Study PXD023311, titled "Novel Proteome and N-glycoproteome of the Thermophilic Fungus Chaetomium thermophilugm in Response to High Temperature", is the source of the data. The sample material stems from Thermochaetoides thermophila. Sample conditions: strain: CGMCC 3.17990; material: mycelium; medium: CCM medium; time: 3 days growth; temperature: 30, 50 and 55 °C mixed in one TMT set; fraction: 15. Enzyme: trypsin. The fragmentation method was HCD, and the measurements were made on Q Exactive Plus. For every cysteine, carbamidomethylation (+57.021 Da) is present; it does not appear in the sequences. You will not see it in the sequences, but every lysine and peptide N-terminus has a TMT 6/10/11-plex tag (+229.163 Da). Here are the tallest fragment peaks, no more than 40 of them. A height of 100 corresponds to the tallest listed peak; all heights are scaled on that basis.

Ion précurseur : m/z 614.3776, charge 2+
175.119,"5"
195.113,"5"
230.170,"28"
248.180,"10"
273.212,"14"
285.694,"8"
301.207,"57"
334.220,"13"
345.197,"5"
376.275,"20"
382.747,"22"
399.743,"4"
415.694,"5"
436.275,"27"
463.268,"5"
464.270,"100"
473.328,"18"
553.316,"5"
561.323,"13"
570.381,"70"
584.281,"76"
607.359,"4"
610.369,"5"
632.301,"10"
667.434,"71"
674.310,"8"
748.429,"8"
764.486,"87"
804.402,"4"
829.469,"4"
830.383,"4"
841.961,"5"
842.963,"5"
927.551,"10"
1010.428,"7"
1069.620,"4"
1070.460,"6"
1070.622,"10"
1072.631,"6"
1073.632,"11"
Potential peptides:
* AYPPPPK - near certain, 99%
Molecular formula: C54[13C]8H96N10[15N]2O13
Monoisotopic mass: 1226.7429 Da
Matched intensity: 71%
Source protein: Tyrosine--tRNA ligase (CTHT_0045260, G0S9B8)
Taxon: Chaetomium thermophilum
Order taken from the database: none
Assigned peaks: int(PP) at 195.11, intact tag at 230.17, a1 at 273.21, b1 at 301.21, y4++ at 334.22, y1 at 376.28, y5++ at 382.75, a2 at 436.28, b2 at 464.27, y2 at 473.33, b3 at 561.32, y3 at 570.38, y4 at 667.43, y5 at 764.49, y6 at 927.55